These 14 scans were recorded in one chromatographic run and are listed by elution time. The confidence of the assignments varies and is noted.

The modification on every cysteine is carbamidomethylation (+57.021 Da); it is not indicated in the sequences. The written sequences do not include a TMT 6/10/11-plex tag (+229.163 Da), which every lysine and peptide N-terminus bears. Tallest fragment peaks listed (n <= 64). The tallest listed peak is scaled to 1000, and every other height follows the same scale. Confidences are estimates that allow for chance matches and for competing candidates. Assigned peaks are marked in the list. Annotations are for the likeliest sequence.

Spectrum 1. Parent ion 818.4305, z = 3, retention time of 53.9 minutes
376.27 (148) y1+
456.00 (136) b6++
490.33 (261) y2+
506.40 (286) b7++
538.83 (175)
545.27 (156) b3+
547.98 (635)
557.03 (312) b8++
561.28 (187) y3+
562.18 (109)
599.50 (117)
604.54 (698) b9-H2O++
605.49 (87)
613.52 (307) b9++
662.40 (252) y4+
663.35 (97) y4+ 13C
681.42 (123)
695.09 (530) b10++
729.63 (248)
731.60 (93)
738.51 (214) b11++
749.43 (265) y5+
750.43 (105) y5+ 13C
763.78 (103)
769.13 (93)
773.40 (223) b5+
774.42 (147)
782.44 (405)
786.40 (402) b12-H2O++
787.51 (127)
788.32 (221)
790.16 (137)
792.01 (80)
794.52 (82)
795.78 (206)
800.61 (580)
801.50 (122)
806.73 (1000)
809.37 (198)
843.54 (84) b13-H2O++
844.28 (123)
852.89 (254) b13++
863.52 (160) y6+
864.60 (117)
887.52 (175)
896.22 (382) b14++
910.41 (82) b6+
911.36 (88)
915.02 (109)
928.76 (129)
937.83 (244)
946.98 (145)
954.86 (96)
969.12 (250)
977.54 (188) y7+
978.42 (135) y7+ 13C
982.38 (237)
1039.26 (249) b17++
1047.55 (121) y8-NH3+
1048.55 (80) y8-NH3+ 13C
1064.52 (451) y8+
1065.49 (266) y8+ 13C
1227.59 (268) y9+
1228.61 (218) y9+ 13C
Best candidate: SLDVEHTTLYSNNSTANK picked at isotope +1 (fair); or SLDVEHTTLYSN[Deamidated]NSTANK (speculative); or SLDVEHTTLYSNN[Deamidated]STANK (speculative)
Source protein: KAT8 regulatory NSL complex subunit 1 (KANSL1, Q7Z3B3)
Organism: Homo sapiens
Measured neutral mass: 2452.270 Da (M+1 peak)

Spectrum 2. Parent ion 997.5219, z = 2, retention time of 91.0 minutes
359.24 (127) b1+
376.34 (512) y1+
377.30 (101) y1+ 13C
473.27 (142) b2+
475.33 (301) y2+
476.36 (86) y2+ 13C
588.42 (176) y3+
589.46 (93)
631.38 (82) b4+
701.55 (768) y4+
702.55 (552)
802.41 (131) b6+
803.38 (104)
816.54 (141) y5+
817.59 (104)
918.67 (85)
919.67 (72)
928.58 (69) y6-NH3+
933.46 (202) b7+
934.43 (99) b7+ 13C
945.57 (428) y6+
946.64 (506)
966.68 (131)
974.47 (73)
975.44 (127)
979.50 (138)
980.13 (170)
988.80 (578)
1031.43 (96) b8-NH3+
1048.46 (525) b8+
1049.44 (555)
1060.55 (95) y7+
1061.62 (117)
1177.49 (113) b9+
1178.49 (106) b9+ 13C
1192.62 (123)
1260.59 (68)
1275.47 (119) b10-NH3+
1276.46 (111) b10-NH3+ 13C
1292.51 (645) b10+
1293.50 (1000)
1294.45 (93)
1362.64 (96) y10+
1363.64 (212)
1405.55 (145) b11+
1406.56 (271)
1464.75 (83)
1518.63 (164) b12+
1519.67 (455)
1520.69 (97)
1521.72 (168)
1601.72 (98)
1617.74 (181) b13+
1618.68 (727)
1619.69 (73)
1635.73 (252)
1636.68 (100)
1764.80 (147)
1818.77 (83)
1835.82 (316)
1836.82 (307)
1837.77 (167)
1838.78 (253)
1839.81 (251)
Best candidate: ENGTGNMDEDLLVK picked at isotope +1 (firm)
Cleavages seen: 11 of 13
Source protein: Condensin-2 complex subunit D3 (NCAPD3, P42695)
Organism: Homo sapiens
Measured neutral mass: 1993.029 Da (M+1 peak)

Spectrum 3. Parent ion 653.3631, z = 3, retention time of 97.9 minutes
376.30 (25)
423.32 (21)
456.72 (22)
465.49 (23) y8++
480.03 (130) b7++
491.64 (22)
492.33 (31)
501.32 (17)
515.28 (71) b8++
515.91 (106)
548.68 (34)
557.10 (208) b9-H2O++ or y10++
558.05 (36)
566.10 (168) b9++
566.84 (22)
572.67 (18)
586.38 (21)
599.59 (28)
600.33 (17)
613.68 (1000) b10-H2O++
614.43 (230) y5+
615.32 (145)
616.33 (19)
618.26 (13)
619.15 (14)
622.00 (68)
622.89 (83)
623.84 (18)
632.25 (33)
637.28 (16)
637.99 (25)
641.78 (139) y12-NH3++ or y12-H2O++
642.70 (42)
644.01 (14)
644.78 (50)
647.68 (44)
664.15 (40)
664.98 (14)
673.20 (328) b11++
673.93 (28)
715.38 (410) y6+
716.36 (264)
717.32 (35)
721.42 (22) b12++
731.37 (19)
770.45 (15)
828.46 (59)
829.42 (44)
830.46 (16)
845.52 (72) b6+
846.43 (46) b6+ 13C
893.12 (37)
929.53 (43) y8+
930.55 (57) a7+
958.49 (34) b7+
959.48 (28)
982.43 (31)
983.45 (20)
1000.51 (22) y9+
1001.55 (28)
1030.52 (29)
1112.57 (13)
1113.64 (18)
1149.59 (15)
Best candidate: SLQTADIATITPDQVR (good)
Mass error: -0.4 ppm
Cleavages seen: 7 of 15
Source protein: Fidgetin-like protein 1 (FIGNL1, Q6PIW4)
Organism: Homo sapiens
Measured neutral mass: 1957.067 Da

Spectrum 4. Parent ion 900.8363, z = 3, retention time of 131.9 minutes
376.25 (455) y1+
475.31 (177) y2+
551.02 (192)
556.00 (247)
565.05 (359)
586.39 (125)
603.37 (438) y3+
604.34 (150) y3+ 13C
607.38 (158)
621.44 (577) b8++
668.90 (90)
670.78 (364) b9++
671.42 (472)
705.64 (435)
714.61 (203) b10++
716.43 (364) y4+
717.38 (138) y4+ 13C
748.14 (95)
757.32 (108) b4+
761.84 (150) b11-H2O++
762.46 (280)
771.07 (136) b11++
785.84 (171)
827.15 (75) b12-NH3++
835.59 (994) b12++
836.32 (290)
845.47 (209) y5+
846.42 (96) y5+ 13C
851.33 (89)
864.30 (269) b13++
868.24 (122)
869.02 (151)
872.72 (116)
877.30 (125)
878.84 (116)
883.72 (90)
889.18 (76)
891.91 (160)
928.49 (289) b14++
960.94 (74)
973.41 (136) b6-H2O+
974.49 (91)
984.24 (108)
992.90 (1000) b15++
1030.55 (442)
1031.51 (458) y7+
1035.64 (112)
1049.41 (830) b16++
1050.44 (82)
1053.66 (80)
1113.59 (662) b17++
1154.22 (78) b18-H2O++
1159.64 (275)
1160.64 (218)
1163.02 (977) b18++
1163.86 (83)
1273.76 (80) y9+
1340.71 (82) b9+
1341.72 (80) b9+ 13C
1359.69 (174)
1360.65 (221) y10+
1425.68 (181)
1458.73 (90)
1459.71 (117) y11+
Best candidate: YHQVFSHIVSLEGQ[Deamidated]EIQVK (tentative); or YHQVFSHIVSLEGQEIQVK picked at isotope +1 (tentative)
Source protein: Zinc finger CCHC domain-containing protein 8 (ZCCHC8, Q6NZY4)
Organism: Homo sapiens
Measured neutral mass: 2699.487 Da

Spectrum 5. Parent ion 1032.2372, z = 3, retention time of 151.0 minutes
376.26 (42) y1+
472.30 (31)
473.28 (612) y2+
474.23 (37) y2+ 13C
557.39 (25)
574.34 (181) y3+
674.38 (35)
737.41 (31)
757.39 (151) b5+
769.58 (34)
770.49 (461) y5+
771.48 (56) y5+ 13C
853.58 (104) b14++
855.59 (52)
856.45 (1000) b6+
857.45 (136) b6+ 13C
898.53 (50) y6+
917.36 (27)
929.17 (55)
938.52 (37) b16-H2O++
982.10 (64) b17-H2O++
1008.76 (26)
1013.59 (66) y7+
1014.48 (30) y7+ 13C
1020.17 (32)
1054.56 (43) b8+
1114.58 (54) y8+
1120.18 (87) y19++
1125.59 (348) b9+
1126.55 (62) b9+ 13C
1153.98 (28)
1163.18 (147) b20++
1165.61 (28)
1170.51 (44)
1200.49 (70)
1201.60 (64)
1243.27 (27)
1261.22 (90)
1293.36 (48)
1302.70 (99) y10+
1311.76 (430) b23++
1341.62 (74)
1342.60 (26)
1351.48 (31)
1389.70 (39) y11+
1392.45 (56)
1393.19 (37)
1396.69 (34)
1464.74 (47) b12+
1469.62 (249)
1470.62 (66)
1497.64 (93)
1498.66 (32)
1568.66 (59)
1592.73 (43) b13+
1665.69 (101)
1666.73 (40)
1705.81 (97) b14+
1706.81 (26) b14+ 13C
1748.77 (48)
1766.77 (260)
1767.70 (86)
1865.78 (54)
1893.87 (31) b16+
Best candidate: TPETVVPTAPELQISTSTDQPVTPK (firm)
Mass error: +1.5 ppm
Cleavages seen: 16 of 24
Source protein: Mediator of DNA damage checkpoint protein 1 (MDC1, Q14676)
Organism: Homo sapiens
Measured neutral mass: 3093.690 Da

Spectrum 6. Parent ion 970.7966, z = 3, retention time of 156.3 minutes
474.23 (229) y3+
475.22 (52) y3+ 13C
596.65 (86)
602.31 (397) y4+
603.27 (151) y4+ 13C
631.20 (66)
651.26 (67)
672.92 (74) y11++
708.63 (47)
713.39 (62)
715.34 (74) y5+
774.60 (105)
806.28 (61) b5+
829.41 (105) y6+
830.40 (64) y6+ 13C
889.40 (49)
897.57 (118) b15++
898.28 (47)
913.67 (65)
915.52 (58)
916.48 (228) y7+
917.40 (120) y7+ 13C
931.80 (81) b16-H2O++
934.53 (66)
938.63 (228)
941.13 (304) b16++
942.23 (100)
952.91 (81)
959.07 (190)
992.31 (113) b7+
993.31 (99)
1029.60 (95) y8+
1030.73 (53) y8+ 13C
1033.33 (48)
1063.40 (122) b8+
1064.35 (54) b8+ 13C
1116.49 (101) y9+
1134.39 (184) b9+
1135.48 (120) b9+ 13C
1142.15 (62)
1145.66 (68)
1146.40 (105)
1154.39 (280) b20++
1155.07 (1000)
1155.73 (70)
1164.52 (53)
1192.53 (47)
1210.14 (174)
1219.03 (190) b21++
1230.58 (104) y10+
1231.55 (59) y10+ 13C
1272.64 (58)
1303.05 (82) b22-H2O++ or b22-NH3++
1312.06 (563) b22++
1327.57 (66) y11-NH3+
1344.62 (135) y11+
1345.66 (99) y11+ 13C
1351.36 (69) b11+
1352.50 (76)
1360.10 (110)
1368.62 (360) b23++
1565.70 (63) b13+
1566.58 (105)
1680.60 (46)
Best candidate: ETCADGEAAGCTINNSLSNIQWLR picked at isotope +1 (good)
Cleavages seen: 16 of 23
Source protein: Forkhead box protein M1 (FOXM1, Q08050)
Organism: Homo sapiens
Measured neutral mass: 2909.368 Da (M+1 peak)

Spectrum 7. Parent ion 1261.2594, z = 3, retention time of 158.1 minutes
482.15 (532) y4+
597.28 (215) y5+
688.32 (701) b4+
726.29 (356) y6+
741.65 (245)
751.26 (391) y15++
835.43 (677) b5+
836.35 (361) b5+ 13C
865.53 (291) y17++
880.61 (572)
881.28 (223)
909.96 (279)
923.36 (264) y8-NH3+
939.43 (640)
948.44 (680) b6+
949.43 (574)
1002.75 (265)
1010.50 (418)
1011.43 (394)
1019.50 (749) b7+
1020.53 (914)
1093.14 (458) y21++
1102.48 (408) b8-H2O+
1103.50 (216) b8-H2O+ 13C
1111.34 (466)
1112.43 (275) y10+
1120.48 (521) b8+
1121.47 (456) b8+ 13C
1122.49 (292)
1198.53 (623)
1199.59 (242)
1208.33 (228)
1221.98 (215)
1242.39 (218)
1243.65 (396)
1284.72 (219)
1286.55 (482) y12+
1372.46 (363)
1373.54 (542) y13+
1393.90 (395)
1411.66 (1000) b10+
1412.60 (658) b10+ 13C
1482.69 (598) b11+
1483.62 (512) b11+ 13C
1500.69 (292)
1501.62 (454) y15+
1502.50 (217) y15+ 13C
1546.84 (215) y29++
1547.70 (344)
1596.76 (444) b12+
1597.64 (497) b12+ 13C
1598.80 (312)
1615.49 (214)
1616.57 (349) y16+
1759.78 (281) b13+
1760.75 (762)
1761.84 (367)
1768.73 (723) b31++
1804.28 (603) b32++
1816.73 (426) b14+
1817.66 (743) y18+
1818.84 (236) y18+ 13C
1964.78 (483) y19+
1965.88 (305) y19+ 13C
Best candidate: ITEDFIATYQANYGFSNDGASSSTAN[Deamidated]VEDVHAR picked at isotope +1 (speculative); or ITEDFIATYQANYGFSN[Deamidated]DGASSSTANVEDVHAR picked at isotope +1 (speculative); or ITEDFIATYQANYGFSNDGASSSTANVEDVHAR picked at isotope +2 (speculative)
Source protein: 17S U2 SnRNP complex component HTATSF1 (HTATSF1, O43719)
Organism: Homo sapiens
Measured neutral mass: 3780.756 Da (M+1 peak)

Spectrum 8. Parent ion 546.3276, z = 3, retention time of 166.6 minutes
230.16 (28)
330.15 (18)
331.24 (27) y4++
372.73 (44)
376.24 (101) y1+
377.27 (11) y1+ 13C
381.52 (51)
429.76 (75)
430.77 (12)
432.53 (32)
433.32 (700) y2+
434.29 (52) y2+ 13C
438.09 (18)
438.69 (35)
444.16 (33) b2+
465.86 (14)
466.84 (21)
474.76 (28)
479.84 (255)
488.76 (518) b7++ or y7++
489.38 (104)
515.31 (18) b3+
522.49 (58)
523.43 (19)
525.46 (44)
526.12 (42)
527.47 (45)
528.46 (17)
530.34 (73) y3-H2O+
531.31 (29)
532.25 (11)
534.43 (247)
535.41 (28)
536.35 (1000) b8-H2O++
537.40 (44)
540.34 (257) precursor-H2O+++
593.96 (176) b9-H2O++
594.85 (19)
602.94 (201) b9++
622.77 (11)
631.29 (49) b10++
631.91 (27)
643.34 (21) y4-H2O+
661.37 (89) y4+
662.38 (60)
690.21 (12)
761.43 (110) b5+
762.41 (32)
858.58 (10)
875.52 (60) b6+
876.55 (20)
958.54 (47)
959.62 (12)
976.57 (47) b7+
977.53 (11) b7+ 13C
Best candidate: LTAFVNTLN[Deamidated]GK (firm)
Mass error: +0.5 ppm
Cleavages seen: 7 of 10
Measured neutral mass: 1635.961 Da

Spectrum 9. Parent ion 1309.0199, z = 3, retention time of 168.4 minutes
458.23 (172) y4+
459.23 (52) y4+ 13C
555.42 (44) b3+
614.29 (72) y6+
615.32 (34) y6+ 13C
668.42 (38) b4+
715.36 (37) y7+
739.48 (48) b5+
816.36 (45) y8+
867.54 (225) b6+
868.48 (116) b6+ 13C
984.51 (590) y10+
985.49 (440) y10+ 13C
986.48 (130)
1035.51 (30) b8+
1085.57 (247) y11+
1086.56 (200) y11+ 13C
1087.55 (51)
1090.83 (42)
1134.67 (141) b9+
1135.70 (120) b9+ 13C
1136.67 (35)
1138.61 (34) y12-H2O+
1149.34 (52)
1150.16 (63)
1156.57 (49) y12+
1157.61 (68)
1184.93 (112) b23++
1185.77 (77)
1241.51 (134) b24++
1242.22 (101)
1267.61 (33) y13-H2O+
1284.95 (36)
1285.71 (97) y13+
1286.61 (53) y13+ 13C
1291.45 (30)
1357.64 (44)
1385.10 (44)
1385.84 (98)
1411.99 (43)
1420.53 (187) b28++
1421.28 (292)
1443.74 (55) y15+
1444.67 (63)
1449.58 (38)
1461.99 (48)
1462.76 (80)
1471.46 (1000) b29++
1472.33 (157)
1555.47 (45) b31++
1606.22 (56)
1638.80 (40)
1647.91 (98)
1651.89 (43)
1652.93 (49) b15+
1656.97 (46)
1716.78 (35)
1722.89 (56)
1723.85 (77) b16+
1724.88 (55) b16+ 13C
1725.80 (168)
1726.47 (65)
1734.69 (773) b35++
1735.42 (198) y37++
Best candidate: EPVLAQPAVSN[Deamidated]SGTAASSTSLVALSAEATPATTGVPDAR (fair); or EPVLAQPAVSNSGTAASSTSLVALSAEATPATTGVPDAR picked at isotope +1 (speculative)
Source protein: Nuclear pore complex protein Nup214 (NUP214, P35658)
Organism: Homo sapiens
Measured neutral mass: 3924.038 Da

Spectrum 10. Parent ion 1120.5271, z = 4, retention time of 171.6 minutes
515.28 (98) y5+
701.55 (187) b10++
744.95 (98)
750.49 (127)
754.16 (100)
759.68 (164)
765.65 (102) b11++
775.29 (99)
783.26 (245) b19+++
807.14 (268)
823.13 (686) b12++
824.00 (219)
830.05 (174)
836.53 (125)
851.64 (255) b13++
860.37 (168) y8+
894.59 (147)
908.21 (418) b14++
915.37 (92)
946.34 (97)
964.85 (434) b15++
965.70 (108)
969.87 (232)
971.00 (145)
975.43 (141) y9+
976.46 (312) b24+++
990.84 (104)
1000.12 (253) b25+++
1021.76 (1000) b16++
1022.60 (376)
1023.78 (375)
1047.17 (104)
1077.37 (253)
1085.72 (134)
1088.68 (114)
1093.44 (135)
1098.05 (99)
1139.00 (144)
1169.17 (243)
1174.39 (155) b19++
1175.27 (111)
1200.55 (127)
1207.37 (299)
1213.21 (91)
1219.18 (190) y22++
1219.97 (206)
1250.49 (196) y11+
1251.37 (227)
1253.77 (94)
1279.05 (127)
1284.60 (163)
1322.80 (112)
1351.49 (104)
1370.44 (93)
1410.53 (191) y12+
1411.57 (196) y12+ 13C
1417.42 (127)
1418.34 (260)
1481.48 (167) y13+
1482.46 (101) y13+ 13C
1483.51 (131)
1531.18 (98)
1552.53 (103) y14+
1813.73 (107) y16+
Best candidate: YAGRPLQCLIQDGILNPHAASCTCAACCDDMTLSGPVR picked at isotope +1 (good)
Cleavages seen: 16 of 37
Source protein: Deformed epidermal autoregulatory factor 1 homolog (DEAF1, O75398)
Organism: Homo sapiens
Measured neutral mass: 4478.079 Da (M+1 peak)

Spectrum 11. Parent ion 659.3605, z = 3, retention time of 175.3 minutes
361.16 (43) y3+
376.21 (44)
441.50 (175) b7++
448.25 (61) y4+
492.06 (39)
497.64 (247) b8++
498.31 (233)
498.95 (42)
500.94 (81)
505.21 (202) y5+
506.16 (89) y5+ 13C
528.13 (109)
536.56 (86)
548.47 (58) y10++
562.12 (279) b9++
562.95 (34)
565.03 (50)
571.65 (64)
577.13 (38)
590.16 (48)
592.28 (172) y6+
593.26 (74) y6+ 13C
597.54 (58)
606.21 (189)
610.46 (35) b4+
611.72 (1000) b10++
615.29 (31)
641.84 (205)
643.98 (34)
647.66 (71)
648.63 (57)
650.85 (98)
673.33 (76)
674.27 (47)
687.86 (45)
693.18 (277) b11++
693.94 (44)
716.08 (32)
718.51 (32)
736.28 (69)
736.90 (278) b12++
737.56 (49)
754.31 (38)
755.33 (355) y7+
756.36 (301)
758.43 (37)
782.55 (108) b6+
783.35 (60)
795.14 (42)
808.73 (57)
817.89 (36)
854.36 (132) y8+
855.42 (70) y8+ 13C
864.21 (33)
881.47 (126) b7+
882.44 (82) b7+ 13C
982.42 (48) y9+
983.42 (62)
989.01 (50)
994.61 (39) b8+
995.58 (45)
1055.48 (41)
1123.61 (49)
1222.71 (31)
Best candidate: PAVIGDVLQVYSGSEGR (firm)
Mass error: +1.0 ppm
Cleavages seen: 10 of 16
Source protein: ATP-dependent RNA helicase DDX50 (DDX50, Q9BQ39)
Organism: Homo sapiens
Measured neutral mass: 1975.060 Da

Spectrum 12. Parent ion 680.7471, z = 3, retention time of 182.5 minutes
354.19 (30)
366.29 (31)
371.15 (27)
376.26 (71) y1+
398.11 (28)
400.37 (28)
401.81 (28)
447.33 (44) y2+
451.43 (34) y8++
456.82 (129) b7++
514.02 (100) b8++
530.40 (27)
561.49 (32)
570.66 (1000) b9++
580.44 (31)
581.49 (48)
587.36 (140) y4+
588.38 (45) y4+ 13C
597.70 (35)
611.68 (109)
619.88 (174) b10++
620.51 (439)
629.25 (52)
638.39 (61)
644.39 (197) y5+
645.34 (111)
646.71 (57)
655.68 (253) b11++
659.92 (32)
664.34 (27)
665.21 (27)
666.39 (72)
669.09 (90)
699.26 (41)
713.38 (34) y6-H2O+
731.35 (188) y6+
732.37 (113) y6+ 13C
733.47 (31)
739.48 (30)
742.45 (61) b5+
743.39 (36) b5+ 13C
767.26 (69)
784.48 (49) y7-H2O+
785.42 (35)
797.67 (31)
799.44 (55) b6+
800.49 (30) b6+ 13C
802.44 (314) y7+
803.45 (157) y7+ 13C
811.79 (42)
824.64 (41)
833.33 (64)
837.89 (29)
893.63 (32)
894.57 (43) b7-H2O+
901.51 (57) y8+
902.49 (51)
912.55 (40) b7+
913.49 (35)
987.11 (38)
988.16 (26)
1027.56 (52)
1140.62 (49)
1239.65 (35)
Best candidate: NLTALGLNLVASGGT[Dehydrated]AK (good)
Mass error: +2.4 ppm
Cleavages seen: 11 of 16
Source protein: Bifunctional purine biosynthesis protein ATIC (ATIC, P31939)
Organism: Homo sapiens
Measured neutral mass: 2039.219 Da

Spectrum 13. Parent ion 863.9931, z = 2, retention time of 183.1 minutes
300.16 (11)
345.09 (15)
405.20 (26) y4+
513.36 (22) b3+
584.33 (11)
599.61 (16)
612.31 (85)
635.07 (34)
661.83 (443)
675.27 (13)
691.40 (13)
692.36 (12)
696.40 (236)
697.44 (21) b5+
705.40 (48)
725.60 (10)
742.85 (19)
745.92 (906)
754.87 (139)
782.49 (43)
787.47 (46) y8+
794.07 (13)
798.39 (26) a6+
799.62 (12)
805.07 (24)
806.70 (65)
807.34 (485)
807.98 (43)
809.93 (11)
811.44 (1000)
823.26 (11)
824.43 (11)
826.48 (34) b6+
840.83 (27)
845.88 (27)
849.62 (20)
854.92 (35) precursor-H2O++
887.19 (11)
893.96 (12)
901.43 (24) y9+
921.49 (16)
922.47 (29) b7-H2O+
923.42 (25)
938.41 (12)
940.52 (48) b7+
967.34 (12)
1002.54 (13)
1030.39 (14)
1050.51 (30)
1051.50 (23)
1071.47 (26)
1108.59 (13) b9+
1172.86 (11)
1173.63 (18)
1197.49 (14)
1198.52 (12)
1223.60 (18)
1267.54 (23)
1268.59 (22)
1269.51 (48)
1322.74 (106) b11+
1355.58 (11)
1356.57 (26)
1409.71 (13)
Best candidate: AIVAIENPADVSVIS (good)
Mass error: +0.1 ppm
Cleavages seen: 6 of 14
Measured neutral mass: 1725.972 Da

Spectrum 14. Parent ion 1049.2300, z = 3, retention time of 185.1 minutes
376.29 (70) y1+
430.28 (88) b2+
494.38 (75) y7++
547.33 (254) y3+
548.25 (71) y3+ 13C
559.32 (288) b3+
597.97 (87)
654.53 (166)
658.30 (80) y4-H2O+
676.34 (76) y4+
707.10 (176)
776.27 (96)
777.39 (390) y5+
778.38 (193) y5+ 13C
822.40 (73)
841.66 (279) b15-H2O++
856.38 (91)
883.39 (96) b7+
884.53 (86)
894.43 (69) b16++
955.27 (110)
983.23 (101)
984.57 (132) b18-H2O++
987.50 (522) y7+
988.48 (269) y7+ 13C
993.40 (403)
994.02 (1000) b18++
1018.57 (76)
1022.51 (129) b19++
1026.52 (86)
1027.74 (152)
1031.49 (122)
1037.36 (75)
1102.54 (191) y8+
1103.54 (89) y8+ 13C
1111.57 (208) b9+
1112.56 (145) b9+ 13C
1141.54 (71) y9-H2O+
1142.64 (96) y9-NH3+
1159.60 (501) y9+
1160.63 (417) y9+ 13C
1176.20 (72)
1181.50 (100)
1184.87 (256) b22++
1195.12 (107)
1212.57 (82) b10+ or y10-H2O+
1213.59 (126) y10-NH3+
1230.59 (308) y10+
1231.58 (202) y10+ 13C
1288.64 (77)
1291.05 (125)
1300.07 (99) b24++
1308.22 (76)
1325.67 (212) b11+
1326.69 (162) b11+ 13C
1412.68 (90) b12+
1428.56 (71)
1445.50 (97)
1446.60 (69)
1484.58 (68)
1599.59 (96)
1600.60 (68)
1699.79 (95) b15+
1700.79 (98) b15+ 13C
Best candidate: SIEPGGIDITLSSSLSQAGDPITEGNK picked at isotope +1 (firm)
Cleavages seen: 16 of 26
Source protein: Nuclear receptor coactivator 7 (NCOA7, Q8NI08)
Organism: Homo sapiens
Measured neutral mass: 3144.668 Da (M+1 peak)

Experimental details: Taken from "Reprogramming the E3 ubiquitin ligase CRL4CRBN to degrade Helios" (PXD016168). Organism(s): Homo sapiens. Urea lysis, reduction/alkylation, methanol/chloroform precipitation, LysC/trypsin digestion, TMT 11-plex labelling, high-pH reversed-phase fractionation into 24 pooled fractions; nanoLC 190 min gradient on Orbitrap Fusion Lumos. Sample details: run type: fraction series; strain: Jurkat; material: cells; health: T-cell acute lymphoblastic leukemia cell line; time: 4 hours; tmt channels: vehicle (DMSO) x3, ALV1 1 µM, ALV2 1 µM; fraction: 6. Enzyme: trypsin. Spectra were acquired by CID fragmentation; the instrument was Orbitrap Fusion Lumos. Expect fragment mass errors of up to 0.5 m/z.